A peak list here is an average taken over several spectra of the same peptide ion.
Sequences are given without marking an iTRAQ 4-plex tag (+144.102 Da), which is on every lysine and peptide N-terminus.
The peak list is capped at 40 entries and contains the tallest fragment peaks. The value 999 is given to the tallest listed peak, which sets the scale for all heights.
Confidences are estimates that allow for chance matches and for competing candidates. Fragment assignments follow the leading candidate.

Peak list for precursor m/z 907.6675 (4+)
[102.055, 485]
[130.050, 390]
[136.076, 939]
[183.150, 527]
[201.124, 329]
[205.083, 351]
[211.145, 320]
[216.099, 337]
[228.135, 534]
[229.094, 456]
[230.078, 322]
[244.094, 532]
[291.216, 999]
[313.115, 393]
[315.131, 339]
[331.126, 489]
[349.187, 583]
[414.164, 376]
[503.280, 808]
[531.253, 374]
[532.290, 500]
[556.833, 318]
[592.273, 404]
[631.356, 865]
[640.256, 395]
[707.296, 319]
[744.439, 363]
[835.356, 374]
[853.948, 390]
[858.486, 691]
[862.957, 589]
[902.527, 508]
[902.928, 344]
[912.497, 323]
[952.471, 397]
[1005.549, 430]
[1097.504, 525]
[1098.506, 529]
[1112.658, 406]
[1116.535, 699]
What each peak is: 531.25 -> b4, 902.53 -> b6 +VK, 1112.66 -> b8 +PL, 556.83 -> b8++, 902.93 -> b14++, 952.47 -> b15++ +V, 130.05 -> y1-NH3, 244.09 -> y2-H2O, 331.13 -> y3-H3PO4, 853.95 -> b14-H3PO4++, 102.06 -> immonium E
Possible peptides:
1. SPSDVKPLPS[Phospho]PDTDVPLSSVEIENPETS[Phospho]DQ (outside chance)
2. SPSDVKPLPSPDTDVPLS[Phospho]SVEIENPETS[Phospho]DQ (outside chance)
3. SPSDVKPLPSPDTDVPLSS[Phospho]VEIENPETS[Phospho]DQ (outside chance)
4. SPSDVKPLPS[Phospho]PDTDVPLS[Phospho]SVEIENPETSDQ (outside chance)

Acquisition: The sample derives from Plasmodium falciparum. Fragmentation mode: HCD.